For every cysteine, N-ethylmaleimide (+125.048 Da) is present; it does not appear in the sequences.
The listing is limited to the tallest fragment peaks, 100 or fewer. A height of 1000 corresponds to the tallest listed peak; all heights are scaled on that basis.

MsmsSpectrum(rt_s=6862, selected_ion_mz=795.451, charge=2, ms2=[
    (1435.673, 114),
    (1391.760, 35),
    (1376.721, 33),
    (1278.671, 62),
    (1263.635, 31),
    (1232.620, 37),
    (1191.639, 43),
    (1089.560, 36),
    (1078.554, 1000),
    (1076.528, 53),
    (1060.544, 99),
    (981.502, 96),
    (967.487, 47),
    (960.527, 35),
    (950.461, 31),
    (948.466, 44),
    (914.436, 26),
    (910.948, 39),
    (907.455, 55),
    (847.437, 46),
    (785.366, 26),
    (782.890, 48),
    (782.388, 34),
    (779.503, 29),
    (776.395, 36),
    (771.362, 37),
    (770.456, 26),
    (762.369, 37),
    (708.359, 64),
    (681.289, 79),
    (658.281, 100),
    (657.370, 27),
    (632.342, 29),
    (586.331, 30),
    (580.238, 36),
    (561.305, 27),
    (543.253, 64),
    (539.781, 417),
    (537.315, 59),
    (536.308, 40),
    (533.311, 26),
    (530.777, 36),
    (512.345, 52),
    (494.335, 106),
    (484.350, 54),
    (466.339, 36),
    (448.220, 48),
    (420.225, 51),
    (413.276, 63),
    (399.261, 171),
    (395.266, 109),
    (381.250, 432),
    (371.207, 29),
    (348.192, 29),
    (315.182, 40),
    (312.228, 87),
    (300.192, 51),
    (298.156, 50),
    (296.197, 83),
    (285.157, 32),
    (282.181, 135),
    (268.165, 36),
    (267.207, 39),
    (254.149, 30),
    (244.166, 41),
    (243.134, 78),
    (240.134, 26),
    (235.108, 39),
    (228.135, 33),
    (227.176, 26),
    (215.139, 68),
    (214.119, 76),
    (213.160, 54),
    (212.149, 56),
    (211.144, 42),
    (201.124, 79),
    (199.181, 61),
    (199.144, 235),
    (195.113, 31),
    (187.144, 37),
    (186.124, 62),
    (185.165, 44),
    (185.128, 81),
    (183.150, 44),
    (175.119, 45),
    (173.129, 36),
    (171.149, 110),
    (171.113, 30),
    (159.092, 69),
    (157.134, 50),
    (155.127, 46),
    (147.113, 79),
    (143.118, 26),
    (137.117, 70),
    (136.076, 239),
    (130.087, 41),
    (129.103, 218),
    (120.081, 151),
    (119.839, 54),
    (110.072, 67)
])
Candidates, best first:
* VVLSLPPIIN[+0.9840]GDHSK (99%)
Formula: C72H120N18O22
Calculated monoisotopic mass: 1588.8825 Da
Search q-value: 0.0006
From protein: Phenylalanine--tRNA ligase beta subunit (beta-PheRS, Q9VCA5)
Precursor neutral mass: 1588.887 Da
Stretches of unproven order: P7-I8, G11-D12, H13-S14
What each peak is: imm(H) = 110.072; y1-H2O+ = 129.103; y1-NH3+ = 130.087; y1+ = 147.113; a2+ = 171.149; int. LS-CO = 173.129; int. LP-CO = 183.150; int. VL-CO = 185.165; int. PP = 195.113; b2+ = 199.144; int. II-CO = 199.181; int. LS = 201.124; int. LP = 211.144; int. VL = 213.160; int. II = 227.176; int. VLS-H2O = 282.181; int. VLS = 300.192; b3+ = 312.228; y3+ = 371.207; b4-H2O+ = 381.250; b4+ = 399.261; int. VLSL = 413.276; a5+ = 484.350; b5-H2O+ = 494.335; b5+ = 512.345; y10-H2O++ = 530.777; int. PPIIN[+0.9840] = 536.308; y10++ = 539.781; y5+ = 543.253; y6+ = 658.281; y7+ = 771.362; y9+ = 981.502; y10-H2O+ = 1060.544; y10+ = 1078.554; y11+ = 1191.639; y12+ = 1278.671; y13+ = 1391.760

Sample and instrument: The sample material stems from Drosophila melanogaster. Proteins were proteolysed with trypsin. Acquisition details: instrument Q Exactive Plus, fragmentation HCD.